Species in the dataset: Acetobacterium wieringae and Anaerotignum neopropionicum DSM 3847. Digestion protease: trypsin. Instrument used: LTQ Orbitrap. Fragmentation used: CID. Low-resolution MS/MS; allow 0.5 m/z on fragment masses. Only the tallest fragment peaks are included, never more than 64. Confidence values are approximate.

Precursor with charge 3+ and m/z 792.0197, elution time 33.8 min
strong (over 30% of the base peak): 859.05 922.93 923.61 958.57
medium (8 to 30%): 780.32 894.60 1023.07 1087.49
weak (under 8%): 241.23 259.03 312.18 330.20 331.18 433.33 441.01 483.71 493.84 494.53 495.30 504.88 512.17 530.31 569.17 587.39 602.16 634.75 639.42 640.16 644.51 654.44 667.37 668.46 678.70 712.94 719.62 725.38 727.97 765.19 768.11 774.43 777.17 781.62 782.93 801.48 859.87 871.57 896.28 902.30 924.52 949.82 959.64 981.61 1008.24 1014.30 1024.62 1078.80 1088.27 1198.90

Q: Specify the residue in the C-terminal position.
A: Lysine, K.

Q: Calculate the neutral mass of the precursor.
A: First m/z − 1.00728, then × 3: 2373.037 Da.

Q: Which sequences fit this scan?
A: EAEEAGADFFGEDDM[+15.9949]IDKIQK (confident)

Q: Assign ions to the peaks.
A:
* 312.18 = b3-H2O
* 330.20 = b3
* 512.17 = b5-H2O
* 569.17 = b6-H2O
* 640.16 = b7-H2O
* 654.44 = y11++
* 725.38 = y19+++
* 727.97 = y12++
* 801.48 = y13++
* 859.05 = y14++
* 894.60 = y15++
* 922.93 = y16++
* 958.57 = y17++
* 1023.07 = y18++
* 1087.49 = y19++

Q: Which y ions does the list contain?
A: y11, y12, y13, y14, y15, y16, y17, y18 and y19.

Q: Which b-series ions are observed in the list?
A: b3.

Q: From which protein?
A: Large ribosomal subunit protein uL1 (rplA, A0A1F2PE92, Acetobacterium wieringae), residues 85 to 105.

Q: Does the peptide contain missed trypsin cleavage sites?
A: Yes: after K18 (1 in all).